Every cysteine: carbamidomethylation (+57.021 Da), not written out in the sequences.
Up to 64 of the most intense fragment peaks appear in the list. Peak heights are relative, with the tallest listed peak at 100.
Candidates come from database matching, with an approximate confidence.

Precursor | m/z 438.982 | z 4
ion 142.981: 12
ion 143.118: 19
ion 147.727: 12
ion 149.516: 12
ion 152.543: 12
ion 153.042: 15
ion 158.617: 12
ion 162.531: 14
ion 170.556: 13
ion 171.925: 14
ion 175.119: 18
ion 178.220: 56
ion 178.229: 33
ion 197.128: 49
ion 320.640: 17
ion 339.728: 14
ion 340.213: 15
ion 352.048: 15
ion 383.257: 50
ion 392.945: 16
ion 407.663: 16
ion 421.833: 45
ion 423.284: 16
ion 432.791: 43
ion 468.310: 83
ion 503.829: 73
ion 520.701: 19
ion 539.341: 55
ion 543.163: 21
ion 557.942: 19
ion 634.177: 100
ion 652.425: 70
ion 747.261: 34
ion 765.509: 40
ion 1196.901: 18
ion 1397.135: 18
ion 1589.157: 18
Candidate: ADGDCDLAAVILHVKR (confidence 99%)
Elemental formula: C74H125N23O24S; Calculated mass: 1751.8989 Da; Share of listed intensity explained: 51%; Species: Homo sapiens; Observed mass: 1751.899 Da
Interpreted peaks: 175.119 -> y(1), 539.341 -> y(4), 652.425 -> y(5), 765.509 -> y(6), 383.257 -> y(6)++, 432.791 -> y(7)++, 468.310 -> y(8)++, 503.829 -> y(9)++, 634.177 -> b(6), 747.261 -> b(7)

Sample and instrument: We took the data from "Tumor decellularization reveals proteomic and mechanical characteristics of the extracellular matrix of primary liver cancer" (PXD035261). Species: Homo sapiens. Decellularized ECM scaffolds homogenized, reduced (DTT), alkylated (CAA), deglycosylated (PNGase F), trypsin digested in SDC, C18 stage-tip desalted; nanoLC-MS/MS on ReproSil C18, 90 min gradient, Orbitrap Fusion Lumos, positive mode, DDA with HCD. The peptides result from digestion with trypsin. The measurements used Orbitrap Fusion Lumos as the mass spectrometer and HCD for fragmentation.